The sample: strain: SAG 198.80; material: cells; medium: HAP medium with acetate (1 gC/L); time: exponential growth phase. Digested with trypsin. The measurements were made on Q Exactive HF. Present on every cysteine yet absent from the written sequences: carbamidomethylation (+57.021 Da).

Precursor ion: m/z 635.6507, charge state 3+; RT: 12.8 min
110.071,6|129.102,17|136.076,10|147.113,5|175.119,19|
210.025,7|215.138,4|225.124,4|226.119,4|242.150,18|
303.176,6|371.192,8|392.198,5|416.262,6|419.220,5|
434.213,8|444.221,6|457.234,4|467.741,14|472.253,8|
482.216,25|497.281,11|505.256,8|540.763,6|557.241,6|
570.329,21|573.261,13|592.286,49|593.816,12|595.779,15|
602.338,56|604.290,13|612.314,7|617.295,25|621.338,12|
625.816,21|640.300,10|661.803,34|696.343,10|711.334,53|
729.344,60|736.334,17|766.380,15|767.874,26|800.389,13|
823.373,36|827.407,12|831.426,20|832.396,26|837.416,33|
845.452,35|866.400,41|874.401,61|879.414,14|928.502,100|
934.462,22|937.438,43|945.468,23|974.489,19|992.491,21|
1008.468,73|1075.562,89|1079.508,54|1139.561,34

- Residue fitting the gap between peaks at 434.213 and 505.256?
  The interval measures 71.043 and matches alanine (A), residue mass 71.037.

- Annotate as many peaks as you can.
  175.119 (y1 +R), 303.176 (y2 +Q), 434.213 (y3 +M), 505.256 (y4 +A), 592.286 (y5 +S), 729.344 (y6 +H), 866.400 (y7 +H), 937.438 (y8 +A), 1008.468 (y9 +A), 1079.508 (y10 +A), 604.290 (y11^2 +Q), 661.803 (y12^2 +D), 711.334 (y13^2 +V), 767.874 (y14^2 +L), 832.396 (y15^2 +E), 242.150 (b2 +LQ), 371.192 (b3 +E), 595.779 (y11-17^2), 225.124 (b2-17), 110.071 (imm H)

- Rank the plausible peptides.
  LQELVDQAAAHHSAMQR
Est. probability: 0.99

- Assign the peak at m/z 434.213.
  What appears at m/z 434.213 is y3, namely the last 3 residues (MQR), charge 1+.